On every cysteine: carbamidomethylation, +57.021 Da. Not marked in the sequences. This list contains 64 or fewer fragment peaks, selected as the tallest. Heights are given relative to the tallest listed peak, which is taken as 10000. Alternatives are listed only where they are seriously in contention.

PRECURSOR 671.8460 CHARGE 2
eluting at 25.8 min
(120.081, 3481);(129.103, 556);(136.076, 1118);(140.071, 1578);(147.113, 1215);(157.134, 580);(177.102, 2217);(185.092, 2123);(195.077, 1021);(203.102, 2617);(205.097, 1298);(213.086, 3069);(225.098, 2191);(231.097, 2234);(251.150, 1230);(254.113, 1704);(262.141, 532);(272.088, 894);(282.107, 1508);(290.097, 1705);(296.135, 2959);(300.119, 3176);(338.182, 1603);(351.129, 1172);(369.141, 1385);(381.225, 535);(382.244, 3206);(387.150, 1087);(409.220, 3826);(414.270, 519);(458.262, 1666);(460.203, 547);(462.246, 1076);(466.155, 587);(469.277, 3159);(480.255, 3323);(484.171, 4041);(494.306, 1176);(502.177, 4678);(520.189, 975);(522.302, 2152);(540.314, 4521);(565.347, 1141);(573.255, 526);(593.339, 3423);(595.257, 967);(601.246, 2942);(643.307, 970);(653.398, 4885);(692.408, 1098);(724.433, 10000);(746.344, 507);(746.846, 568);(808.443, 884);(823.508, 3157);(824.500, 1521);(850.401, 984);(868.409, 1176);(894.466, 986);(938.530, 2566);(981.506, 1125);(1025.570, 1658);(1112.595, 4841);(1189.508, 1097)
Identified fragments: 203.102 a2; 213.086 b2-H2O; 225.098 SH internal; 231.097 b2; 251.150 HI internal; 272.088 SSD-H2O internal; 290.097 SSD internal; 296.135 ASH internal; 300.119 b3-H2O; 338.182 SHI internal; 382.244 y3; 387.150 b4-H2O; 409.220 LASH internal; 469.277 y4; 502.177 b5-H2O; 520.189 b5; 522.302 y5-H2O; 540.314 y5; 601.246 b6-H2O; 653.398 y6; 724.433 y7; 823.508 y8; 938.530 y9; 1025.570 y10; 1112.595 y11
Best hit: ETSSDVALASHIL - 99%
Mods: none
Chemical formula: C57H95N15O22
Calculated mass: 1341.6776 Da
Intensity explained: 59%
Protein's organism: Homo sapiens
Observed mass: 1341.677 Da
Order taken from the database: E1-T2, H11-L13

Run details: The sample derives from Homo sapiens. Sample details: run type: fraction series; strain: HEK293; material: cells; fraction: 06. Acquired with HCD fragmentation.